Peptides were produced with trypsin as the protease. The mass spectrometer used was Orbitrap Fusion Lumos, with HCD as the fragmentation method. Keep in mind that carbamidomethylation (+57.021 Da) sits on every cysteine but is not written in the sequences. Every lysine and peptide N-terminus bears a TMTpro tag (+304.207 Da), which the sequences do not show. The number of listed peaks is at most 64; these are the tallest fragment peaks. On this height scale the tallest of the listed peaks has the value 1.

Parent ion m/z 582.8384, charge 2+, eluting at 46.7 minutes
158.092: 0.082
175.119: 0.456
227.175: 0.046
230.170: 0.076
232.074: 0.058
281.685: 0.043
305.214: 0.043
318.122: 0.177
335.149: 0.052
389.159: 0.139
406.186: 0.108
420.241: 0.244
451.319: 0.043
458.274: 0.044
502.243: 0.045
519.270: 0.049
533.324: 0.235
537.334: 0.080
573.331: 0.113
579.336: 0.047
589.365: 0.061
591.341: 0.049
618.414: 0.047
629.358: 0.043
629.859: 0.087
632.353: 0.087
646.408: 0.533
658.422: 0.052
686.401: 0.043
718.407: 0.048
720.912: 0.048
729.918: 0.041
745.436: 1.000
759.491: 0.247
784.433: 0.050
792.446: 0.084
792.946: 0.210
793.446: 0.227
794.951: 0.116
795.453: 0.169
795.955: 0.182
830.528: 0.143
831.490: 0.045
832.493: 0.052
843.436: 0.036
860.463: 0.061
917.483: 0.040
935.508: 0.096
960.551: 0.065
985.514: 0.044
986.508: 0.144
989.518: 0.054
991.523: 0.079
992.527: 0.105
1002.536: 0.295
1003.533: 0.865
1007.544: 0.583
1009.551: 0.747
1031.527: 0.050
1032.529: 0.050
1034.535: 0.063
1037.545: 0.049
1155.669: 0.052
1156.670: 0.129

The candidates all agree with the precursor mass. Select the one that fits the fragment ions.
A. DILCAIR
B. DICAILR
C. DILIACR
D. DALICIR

(C)
Matches (b and y ions) = 7 for A, 5 for B, 11 for C and 3 for D.

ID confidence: 99%
Assignments: {"y1": 175.119, "y2": 335.149, "y3": 406.186, "y4": 519.270, "y5": 632.353, "y6": 745.436, "b1": 420.241, "b2": 533.324, "b3": 646.408, "b4": 759.491, "b5": 830.528, "y1-NH3": 158.092, "y2-NH3": 318.122, "y3-NH3": 389.159, "y4-NH3": 502.243, "a3": 618.414, "intact tag": 305.214}